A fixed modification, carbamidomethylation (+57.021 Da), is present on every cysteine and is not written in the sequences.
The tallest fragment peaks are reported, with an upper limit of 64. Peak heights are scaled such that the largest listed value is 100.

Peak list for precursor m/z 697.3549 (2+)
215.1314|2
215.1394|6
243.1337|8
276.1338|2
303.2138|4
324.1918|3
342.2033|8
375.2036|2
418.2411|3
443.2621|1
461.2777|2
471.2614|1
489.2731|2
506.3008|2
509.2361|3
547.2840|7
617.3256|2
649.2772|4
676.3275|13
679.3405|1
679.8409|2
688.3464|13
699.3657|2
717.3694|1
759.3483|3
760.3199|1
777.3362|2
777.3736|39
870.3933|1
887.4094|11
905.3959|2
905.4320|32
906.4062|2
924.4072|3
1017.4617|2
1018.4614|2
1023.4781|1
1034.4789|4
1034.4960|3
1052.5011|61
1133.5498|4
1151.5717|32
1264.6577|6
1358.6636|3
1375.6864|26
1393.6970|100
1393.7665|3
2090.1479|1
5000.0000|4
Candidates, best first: {"ELVFQTEEDRK": 0.99}
Modifications: none | Chemical formula: C60H96N16O22 | Theoretical neutral mass: 1392.6885 Da | Precursor error: +4.8 ppm | Bond coverage: 9 of 10 | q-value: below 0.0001 | Observed mass: 1392.695 Da | Stretches of unproven order: R10-K11
Peak annotations: 215.1394 a2 | 243.1337 b2 | 276.1338 int. FQ | 303.2138 y2 | 324.1918 b3-H2O | 342.2033 b3 | 375.2036 int. VFQ | 418.2411 y3 | 461.2777 a4 | 471.2614 b4-H2O | 489.2731 b4 | 547.2840 y4 | 617.3256 b5 | 676.3275 y5 | 688.3464 prec-H2O++ | 777.3736 y6 | 905.4320 y7 | 1034.4960 y8-H2O | 1052.5011 y8 | 1133.5498 y9-H2O | 1151.5717 y9 | 1264.6577 y10 | 1393.6970 prec

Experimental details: The sample was sourced from Adineta vaga. Conditions of this sample: material: whole animal soluble protein extract. Protease: trypsin. Analysis was carried out on timsTOF Pro.